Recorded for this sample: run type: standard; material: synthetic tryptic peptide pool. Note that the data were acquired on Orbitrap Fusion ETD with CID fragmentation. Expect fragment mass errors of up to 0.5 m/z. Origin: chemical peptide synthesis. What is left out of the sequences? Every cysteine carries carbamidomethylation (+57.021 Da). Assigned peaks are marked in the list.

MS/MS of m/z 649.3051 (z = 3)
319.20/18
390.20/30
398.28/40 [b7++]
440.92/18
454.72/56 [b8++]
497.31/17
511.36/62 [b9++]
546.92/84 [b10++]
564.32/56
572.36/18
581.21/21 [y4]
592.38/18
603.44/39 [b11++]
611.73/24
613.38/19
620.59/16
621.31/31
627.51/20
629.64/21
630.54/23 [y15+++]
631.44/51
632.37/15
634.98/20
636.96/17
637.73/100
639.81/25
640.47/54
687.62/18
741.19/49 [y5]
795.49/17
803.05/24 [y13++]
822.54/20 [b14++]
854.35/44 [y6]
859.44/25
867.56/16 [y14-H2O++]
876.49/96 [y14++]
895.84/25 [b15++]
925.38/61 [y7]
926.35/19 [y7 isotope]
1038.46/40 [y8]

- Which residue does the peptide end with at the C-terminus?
  Residue: histidine (H).

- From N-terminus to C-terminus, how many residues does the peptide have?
  The peptide is 16 residues long.

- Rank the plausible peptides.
  GHFNTTHLLALCDYFH [secure]

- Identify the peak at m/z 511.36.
  m/z: 511.36 | Ion: b9++ | Description: the first 9 residues (GHFNTTHLL), charge 2+

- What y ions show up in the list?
  y4, y5, y6, y7, y8, y13, y14 and y15.

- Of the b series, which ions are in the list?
  b7, b8, b9, b10, b11, b14 and b15.